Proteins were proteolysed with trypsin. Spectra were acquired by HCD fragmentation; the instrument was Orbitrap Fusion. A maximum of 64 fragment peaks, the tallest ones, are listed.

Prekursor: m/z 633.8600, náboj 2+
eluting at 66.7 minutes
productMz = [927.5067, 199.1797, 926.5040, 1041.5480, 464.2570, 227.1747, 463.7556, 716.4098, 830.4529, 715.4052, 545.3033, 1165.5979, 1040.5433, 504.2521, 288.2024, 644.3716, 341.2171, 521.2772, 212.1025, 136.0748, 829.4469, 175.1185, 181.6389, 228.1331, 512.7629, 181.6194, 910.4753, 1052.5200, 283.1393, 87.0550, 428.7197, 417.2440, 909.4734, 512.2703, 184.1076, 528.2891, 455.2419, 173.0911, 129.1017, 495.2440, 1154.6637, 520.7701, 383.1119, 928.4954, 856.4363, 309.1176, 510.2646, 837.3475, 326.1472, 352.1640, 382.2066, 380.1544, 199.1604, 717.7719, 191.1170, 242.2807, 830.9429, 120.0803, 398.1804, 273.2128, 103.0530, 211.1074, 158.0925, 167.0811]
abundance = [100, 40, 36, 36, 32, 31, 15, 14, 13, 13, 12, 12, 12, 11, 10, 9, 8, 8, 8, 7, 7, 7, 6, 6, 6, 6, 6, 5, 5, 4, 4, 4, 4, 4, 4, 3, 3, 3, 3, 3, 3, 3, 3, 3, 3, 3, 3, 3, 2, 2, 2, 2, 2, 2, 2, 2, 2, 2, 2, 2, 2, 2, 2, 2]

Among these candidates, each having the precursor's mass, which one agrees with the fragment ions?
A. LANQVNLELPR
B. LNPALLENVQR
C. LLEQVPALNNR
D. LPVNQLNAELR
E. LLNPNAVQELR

Answer E: LLNPNAVQELR. Matched b and y ions per candidate: 1 for A, 2 for B, 4 for C, 4 for D and 13 for E.

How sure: 99%
Labelled peaks: 87.0550 immonium N, 158.0925 y_1-17, 175.1185 y_1, 199.1797 a_2, 227.1747 b_2, 283.1393 internal-PNA, 288.2024 y_2, 326.1472 internal-NPN, 341.2171 b_3, 382.2066 internal-PNAV, 417.2440 y_3, 455.2419 y_8-17^2+, 463.7556 y_8^2+, 510.2646 internal-PNAVQ, 520.7701 y_9^2+, 545.3033 y_4, 644.3716 y_5, 715.4052 y_6, 829.4469 y_7, 909.4734 y_8-17, 926.5040 y_8, 1040.5433 y_9